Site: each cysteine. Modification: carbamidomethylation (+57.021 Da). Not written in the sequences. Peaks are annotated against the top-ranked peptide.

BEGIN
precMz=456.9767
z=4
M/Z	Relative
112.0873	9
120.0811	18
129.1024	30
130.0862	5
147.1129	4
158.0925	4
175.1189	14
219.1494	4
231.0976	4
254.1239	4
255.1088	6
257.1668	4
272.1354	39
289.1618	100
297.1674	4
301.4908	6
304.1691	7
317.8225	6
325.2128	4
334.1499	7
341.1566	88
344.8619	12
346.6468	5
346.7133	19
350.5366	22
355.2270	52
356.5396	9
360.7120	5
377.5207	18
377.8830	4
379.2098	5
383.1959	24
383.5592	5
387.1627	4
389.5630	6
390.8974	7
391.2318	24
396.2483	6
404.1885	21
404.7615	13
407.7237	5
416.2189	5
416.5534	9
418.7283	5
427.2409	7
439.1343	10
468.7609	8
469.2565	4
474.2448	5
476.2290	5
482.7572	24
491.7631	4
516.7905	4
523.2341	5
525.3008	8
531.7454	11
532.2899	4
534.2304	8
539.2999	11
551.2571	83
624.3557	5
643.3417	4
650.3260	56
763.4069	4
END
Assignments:
175.1189 y1+
289.1618 y2+
404.1885 y3+
551.2571 y4+
650.3260 y5+
763.4069 y6+
272.1354 b2+
439.1343 b3+
346.6468 b5++
531.7454 b8++
158.0925 y1-NH3+
387.1627 y3-NH3+
534.2304 y4-NH3+
254.1239 b2-H2O+
255.1088 b2-NH3+
341.1566 b3-H3PO4+
418.7283 b7-H3PO4++
482.7572 b8-H3PO4++
523.2341 b8-NH3++
539.2999 b9-H3PO4++
624.3557 internal PRKNQ
112.0873 R-NH3 immonium
120.0811 F immonium
Sequence: RDS[Phospho]PRKNQIVFDNR (99%)
Mods: phosphorylation on S3; Molecular formula: C73H122N27O26P; Calculated mass: 1823.8792 Da; Matched intensity: 58%; Protein: Protein enabled homolog (ENAH, Q8N8S7); Protein positions: 514-527; Organism: Homo sapiens

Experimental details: The sample was taken from Homo sapiens. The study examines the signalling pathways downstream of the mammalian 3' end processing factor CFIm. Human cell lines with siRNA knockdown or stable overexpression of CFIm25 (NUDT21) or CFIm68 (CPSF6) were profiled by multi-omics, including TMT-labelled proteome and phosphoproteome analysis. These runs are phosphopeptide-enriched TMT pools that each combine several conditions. Recorded for this sample: material: cultured cells (cell line). The data come from Q Exactive HF.